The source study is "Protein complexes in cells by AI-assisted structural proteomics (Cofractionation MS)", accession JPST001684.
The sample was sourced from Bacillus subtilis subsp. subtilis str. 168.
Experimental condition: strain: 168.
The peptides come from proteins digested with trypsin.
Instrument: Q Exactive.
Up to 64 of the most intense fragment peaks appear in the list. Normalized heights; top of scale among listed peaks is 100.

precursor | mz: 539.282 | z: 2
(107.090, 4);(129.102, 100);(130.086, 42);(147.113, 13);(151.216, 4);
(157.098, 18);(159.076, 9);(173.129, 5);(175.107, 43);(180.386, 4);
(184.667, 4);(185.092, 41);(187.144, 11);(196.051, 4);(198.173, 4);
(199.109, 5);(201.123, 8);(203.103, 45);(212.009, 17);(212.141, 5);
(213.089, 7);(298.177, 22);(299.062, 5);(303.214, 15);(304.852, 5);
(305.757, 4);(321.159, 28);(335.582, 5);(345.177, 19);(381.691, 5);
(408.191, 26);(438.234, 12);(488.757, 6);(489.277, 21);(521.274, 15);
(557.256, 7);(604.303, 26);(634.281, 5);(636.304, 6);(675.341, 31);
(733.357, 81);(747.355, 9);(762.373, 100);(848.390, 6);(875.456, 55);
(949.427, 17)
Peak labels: y1-H2O = 129.102, y1-NH3 = 130.086, y1 = 147.113, int. SA = 159.076, int. LS-CO = 173.129, a2 = 175.107, b2-H2O = 185.092, int. LS = 201.123, b2 = 203.103, b3-H2O = 298.177, y2 = 303.214, y7 2+ = 381.691, y8 2+ = 438.234, y9 2+ = 488.757, y4 = 489.277, y5 = 604.303, y6 = 675.341, y7 = 762.373, y8 = 875.456
Proposed peptide: TTLSADADRK, probability 0.99
Modified residues: none
Bond coverage: 8 of 9
Residues the ladder does not order: A7-D8